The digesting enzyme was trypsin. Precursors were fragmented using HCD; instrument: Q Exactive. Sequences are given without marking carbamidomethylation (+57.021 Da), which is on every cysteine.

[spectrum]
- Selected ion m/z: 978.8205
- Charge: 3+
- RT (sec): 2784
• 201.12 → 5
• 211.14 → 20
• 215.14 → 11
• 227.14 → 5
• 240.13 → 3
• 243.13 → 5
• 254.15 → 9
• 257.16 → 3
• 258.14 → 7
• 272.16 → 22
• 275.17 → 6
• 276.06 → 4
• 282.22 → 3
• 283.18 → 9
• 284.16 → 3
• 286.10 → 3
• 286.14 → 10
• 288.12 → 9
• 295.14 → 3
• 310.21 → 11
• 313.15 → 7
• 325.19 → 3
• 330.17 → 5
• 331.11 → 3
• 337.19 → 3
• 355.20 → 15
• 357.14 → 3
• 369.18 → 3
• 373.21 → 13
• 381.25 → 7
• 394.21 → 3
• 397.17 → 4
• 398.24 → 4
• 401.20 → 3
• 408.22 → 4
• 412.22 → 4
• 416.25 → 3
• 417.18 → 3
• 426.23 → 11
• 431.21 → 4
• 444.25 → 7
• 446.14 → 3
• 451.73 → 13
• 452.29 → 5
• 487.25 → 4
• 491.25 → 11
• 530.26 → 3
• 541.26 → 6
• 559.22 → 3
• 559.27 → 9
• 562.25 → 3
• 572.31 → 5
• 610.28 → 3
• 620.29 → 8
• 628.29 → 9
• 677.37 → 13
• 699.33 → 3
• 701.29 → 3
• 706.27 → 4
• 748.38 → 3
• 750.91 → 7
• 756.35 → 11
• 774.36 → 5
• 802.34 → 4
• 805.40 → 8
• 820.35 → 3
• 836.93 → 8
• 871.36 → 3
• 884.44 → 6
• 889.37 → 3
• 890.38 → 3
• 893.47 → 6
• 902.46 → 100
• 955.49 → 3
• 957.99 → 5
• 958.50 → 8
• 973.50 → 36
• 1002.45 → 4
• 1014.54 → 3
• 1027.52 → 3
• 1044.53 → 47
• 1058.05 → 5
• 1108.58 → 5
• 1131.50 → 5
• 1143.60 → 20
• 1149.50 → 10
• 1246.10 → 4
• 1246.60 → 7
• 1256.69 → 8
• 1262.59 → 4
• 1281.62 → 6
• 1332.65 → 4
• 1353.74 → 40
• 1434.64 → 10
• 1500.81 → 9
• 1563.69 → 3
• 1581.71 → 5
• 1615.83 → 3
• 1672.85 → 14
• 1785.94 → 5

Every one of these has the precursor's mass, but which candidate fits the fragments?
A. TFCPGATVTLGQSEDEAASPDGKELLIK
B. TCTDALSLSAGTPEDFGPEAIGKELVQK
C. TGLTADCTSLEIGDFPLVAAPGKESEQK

Candidate C. For the b and y ions, the match counts are 0 for A, 2 for B and 37 for C.

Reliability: 99%
Peak annotations:
m/z 275.17: y2
m/z 491.25: y4
m/z 620.29: y5
m/z 748.38: y6
m/z 805.40: y7
m/z 902.46: y8
m/z 451.73: y8(2+)
m/z 973.50: y9
m/z 487.25: y9(2+)
m/z 1044.53: y10
m/z 1143.60: y11
m/z 572.31: y11(2+)
m/z 1256.69: y12
m/z 1353.74: y13
m/z 677.37: y13(2+)
m/z 1500.81: y14
m/z 750.91: y14(2+)
m/z 1615.83: y15
m/z 1672.85: y16
m/z 836.93: y16(2+)
m/z 1785.94: y17
m/z 893.47: y17(2+)
m/z 957.99: y18(2+)
m/z 1014.54: y19(2+)
m/z 1058.05: y20(2+)
m/z 1108.58: y21(2+)
m/z 1246.10: y23(2+)
m/z 1281.62: y24(2+)
m/z 272.16: b3
m/z 373.21: b4
m/z 444.25: b5
m/z 559.27: b6
m/z 820.35: b8
m/z 1149.50: b11
m/z 1262.59: b12
m/z 1434.64: b14
m/z 1581.71: b15
m/z 257.16: y2-H2O
m/z 258.14: y2-NH3
m/z 884.44: y8-H2O
m/z 254.15: b3-H2O
m/z 355.20: b4-H2O
m/z 426.23: b5-H2O
m/z 541.26: b6-H2O
m/z 701.29: b7-H2O
m/z 802.34: b8-H2O
m/z 889.37: b9-H2O
m/z 1002.45: b10-H2O
m/z 1131.50: b11-H2O
m/z 1563.69: b15-H2O
m/z 416.25: a5
m/z 201.12: internal SL
m/z 211.14: internal PL
m/z 215.14: internal LT
m/z 240.13: internal AAP
m/z 243.13: internal LE
m/z 276.06: internal DC
m/z 283.18: internal PGK
m/z 286.14: internal IGD
m/z 288.12: internal TAD
m/z 310.21: internal PLV
m/z 330.17: internal SLE
m/z 381.25: internal PLVA
m/z 401.20: internal LTAD
m/z 412.22: internal PGKE
m/z 417.18: internal GDFP
m/z 431.21: internal TSLE
m/z 452.29: internal PLVAA
m/z 628.29: internal PGKESE
m/z 890.38: b9-H2O M+1
m/z 958.50: y18(2+) M+1
m/z 1246.60: y23(2+) M+1